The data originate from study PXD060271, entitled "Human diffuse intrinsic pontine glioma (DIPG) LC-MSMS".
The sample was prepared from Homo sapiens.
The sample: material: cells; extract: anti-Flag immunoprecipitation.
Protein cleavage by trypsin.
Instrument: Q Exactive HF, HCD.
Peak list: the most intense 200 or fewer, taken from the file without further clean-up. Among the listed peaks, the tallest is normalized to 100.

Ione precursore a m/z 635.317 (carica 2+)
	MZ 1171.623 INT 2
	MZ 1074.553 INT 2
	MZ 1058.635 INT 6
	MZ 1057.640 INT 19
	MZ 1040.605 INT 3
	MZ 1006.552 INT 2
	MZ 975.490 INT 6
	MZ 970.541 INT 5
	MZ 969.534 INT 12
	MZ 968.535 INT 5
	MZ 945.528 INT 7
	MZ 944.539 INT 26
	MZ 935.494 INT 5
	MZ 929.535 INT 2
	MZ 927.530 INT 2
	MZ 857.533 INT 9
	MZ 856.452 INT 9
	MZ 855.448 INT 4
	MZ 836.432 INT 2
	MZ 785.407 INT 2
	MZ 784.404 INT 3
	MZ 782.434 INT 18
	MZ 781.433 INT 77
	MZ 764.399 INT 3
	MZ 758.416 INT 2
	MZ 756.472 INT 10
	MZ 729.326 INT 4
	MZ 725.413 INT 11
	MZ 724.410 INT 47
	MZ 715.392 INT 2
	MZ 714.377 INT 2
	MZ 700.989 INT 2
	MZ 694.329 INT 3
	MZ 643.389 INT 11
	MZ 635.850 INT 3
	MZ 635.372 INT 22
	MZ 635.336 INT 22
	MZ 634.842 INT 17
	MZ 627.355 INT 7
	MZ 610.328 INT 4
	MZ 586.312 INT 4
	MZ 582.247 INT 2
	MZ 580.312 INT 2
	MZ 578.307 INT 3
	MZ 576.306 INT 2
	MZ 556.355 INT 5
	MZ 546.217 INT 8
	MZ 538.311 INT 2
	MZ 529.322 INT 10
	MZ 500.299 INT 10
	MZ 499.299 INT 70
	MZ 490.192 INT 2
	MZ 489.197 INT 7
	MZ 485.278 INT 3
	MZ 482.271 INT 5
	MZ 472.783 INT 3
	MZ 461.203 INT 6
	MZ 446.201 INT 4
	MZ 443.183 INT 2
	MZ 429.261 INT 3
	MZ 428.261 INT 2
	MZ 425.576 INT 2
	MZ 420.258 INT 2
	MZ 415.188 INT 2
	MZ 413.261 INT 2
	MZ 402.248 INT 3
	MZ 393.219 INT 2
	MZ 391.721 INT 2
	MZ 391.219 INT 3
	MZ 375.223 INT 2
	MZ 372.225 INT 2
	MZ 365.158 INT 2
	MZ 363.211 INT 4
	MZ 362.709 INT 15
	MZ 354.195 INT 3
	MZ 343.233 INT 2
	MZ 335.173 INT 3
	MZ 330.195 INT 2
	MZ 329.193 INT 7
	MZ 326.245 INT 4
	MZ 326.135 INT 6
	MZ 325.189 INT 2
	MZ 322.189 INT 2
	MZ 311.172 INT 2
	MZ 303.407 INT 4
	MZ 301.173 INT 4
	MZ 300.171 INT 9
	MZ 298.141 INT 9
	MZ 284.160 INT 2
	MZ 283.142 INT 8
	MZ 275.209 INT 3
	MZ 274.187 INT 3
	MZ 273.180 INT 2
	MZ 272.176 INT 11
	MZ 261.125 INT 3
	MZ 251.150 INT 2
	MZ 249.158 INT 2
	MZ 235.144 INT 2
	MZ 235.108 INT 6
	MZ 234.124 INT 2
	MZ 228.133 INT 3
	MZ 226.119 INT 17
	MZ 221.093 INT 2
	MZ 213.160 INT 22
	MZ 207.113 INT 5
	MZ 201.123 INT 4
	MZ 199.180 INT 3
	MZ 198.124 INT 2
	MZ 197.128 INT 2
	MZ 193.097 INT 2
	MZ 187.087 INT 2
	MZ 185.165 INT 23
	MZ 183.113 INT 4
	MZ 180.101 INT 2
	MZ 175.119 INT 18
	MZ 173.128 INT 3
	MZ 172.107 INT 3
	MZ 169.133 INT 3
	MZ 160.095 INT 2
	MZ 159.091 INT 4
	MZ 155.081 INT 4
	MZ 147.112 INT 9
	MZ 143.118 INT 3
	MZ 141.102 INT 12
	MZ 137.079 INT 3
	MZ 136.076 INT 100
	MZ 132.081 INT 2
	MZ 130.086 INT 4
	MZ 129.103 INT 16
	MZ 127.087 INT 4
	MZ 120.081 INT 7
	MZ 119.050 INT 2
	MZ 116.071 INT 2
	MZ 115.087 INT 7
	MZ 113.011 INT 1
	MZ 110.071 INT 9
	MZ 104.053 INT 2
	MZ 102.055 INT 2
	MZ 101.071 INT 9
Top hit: (-17.03)-QDVYGPQPQVR (prob. 99%)
Elemental formula: C56H84N16O18
Intensity explained: 49%
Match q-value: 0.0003
Neutral mass: 1268.619 Da
Assigned peaks:
175.119	y1
274.187	y2
402.248	y3
499.299	y4
627.355	y5
724.410	y6
362.709	y6^2
781.433	y7
391.219	y7^2
326.135	b3
489.197	b4
546.217	b5
482.271	y4-17
610.328	y5-17
354.195	y6-17^2
764.399	y7-17
298.141	a3
461.203	a4
127.087	internal-GP-28
155.081	internal-GP
193.097	internal-YG-28
198.124	internal-PQ-28
221.093	internal-YG
226.119	internal-PQ
228.133	internal-QV
283.142	internal-GPQ
325.189	internal-PQV
446.201	internal-YGPQ
101.071	Imm-Q
136.076	Imm-Y
137.079	Imm-Y iso1
363.211	y6^2 iso1
391.721	y7^2 iso1
500.299	y4 iso1
725.413	y6 iso1
782.434	y7 iso1